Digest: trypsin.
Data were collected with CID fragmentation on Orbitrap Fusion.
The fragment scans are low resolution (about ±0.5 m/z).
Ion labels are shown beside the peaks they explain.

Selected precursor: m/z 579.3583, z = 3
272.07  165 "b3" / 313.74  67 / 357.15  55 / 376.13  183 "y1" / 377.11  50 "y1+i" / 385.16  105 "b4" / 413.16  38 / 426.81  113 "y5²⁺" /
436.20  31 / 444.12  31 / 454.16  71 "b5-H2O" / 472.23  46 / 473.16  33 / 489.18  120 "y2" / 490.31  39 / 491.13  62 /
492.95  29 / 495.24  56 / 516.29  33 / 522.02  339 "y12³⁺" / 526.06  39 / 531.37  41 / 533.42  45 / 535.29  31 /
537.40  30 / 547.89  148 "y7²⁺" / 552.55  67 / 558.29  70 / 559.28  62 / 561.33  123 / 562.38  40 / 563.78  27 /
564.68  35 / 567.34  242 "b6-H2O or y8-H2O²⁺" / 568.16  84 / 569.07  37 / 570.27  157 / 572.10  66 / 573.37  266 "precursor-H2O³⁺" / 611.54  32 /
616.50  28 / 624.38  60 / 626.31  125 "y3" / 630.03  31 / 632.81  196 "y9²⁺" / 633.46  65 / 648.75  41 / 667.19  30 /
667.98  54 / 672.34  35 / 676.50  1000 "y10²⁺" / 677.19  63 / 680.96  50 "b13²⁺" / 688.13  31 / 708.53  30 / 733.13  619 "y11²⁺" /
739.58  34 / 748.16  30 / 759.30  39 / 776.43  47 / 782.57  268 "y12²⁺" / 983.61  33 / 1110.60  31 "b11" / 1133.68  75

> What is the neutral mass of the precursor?
It comes to 1735.053 Da, via (m/z − 1.00728) × 3.

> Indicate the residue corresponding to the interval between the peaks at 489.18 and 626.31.
Observed difference: 137.13. Matching residue: histidine (H). Residue mass: 137.06.

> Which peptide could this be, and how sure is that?
TAVISIGNQLLHLK(tmt)
Probability: 0.99
Other possibilities: nothing close

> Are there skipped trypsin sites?
No missed sites.

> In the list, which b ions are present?
b3, b4, b11 and b13.